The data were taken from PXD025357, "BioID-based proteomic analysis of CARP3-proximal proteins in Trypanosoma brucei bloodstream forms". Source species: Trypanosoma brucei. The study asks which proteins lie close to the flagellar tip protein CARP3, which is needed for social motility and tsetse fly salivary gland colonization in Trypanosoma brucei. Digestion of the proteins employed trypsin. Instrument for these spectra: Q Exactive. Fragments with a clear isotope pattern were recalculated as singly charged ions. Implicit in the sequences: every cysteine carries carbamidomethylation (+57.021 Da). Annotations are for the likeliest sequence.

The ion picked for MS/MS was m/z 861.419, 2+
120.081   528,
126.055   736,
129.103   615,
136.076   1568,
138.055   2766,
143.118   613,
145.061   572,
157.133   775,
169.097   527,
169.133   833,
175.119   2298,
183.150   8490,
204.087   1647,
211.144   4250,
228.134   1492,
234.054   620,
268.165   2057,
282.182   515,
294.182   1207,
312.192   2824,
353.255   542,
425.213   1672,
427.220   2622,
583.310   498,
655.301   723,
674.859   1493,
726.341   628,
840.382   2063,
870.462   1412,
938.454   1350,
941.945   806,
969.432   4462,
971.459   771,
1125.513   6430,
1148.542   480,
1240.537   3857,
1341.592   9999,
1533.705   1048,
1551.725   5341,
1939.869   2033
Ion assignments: 175.119 y1, 425.213 y3, 655.301 y5, 726.341 y6, 840.382 y7, 969.432 y8, 1125.513 y10, 1240.537 y11, 1341.592 y12, 1551.725 y14, 268.165 b3, 1533.705 y14-H2O, 143.118 a2, 169.097 AP internal, 183.150 PI-CO internal, 211.144 PI internal, 282.182 API internal, 294.182 PIT-H2O internal, 312.192 PIT internal, 427.220 PITD internal, 583.310 PITDGV internal, 136.076 immonium Y
What it could be:
* VAPITDGVENATESYR: 0.99
Mods: none | Elemental formula: C73H116N20O28 | Taxon: Trypanosoma brucei | Neutral mass: 1720.823 Da